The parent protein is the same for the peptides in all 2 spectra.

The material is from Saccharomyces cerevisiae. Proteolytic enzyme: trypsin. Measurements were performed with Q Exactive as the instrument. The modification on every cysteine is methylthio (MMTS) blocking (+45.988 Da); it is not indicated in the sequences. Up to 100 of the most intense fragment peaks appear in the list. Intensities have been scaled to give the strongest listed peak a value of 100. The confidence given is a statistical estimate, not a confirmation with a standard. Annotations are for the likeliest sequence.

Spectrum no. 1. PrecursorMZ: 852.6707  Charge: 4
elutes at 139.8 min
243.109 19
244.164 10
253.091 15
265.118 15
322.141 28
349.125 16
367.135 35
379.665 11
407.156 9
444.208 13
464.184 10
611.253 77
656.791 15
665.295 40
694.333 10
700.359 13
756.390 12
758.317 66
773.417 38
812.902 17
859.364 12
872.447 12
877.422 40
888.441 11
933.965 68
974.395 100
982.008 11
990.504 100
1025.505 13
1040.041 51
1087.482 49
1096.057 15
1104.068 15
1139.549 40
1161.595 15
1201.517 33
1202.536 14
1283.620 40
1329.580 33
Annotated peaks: y6 (773.42) | y7 (888.44) | y8 (1025.51) | y9 (1139.55) | y13²⁺ (812.90) | y14²⁺ (877.42) | y15²⁺ (933.97) | y16²⁺ (990.50) | y17²⁺ (1040.04) | y18²⁺ (1104.07) | b2 (253.09) | b3 (367.14) | b4 (464.18) | b5 (611.25) | b6 (758.32) | b6²⁺ (379.67) | b7 (859.36) | b8 (974.40) | b9 (1087.48) | b10 (1201.52) | b11 (1329.58) | b11²⁺ (665.30) | y6-NH3 (756.39) | b3-H2O (349.13) | internal NQ (243.11) | internal TDLN (444.21)
Top candidate: HDNPFFTDLNQVLIEDELKNHDKNELNR
Posterior probability: 0.99
Could also be: nothing close

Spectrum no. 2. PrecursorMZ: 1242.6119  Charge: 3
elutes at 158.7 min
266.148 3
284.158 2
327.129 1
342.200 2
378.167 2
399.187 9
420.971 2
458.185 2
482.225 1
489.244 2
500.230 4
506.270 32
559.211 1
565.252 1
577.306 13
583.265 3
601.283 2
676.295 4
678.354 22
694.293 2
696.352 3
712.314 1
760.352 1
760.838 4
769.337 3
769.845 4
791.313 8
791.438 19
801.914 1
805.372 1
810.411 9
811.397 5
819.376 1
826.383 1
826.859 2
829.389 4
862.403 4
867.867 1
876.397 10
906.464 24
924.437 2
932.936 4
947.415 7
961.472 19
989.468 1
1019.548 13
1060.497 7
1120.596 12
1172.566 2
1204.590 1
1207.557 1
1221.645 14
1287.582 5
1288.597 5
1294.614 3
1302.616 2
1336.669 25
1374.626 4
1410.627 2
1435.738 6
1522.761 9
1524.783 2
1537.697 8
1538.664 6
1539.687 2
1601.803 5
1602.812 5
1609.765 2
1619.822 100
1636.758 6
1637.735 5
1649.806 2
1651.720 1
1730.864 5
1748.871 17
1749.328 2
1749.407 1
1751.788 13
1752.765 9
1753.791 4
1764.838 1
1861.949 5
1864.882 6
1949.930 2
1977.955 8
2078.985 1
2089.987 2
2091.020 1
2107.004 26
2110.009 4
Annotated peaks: y4 (506.27) | y5 (577.31) | y6 (678.35) | y7 (791.44) | y8 (906.46) | y9 (1019.55) | y10 (1120.60) | y11 (1221.65) | y12 (1336.67) | y13 (1435.74) | y14 (1522.76) | y15 (1619.82) | y15²⁺ (810.41) | y16 (1748.87) | y17 (1861.95) | b4 (458.19) | b7 (805.37) | b8 (961.47) | b10 (1172.57) | b11 (1287.58) | b12 (1374.63) | b13 (1537.70) | b13²⁺ (769.34) | b14 (1636.76) | b15 (1751.79) | b15²⁺ (876.40) | b16 (1864.88) | b16²⁺ (932.94) | b17 (1977.96) | b17²⁺ (989.47) | b18 (2107.00) | y4-NH3 (489.24) | y15-H2O (1601.80) | y15-NH3 (1602.81) | y16-H2O (1730.86) | b13-NH3²⁺ (760.84) | b18-NH3 (2089.99) | b23-H2O²⁺ (1294.61) | a18 (2078.99) | internal PSV-H2O (266.15) | internal PSV (284.16) | internal PND (327.13) | internal DLL (342.20) | internal YVD (378.17) | internal PSVD (399.19) | internal PSVDT (500.23) | internal PSVDTT (601.28) | internal PNDSYV (676.30) | b13²⁺ iso1 (769.85)
Top candidate: VNEDSFLRPNDSYVDLLEPSVDTTIDITAPYAR
Posterior probability: 0.99
Could also be: nothing close

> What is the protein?
Arrestin-related trafficking adapter 3 (ALY2, P47029).

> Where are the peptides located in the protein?
HDNPFFTDLNQVLIEDELKNHDKNELNR (849-876), VNEDSFLRPNDSYVDLLEPSVDTTIDITAPYAR (920-952).

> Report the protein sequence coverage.
61/1046 residues (6%).